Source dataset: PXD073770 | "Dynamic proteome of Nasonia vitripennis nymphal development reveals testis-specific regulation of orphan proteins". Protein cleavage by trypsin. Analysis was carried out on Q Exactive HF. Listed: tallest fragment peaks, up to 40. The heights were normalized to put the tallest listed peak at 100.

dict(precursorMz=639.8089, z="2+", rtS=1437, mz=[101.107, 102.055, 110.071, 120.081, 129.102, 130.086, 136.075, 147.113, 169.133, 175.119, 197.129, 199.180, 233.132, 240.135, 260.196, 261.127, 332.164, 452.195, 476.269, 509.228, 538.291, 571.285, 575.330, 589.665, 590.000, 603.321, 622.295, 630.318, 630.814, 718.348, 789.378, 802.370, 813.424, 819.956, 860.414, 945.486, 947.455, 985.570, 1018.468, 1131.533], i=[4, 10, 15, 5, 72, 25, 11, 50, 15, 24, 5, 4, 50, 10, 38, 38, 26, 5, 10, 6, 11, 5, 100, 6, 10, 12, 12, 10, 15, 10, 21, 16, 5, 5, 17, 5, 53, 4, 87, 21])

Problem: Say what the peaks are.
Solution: y1 +R at 175.119 | y6 at 603.321 | y7 +D at 718.348 | y8 +A at 789.378 | y9 +A at 860.414 | y10 +S at 947.455 | b2 +M[Oxidation]L at 261.127 | b3 +A at 332.164 | b2-64 at 197.129 | a2 at 233.132

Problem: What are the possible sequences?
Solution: {"M[Oxidation]LASAADSQVGGR": "near certain, 99%"}

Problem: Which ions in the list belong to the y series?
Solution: y1, y6, y7, y8, y9 and y10.

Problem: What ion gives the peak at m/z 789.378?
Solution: That's y8 at m/z 789.378, in other words the last 8 residues (ADSQVGGR), charge 1+.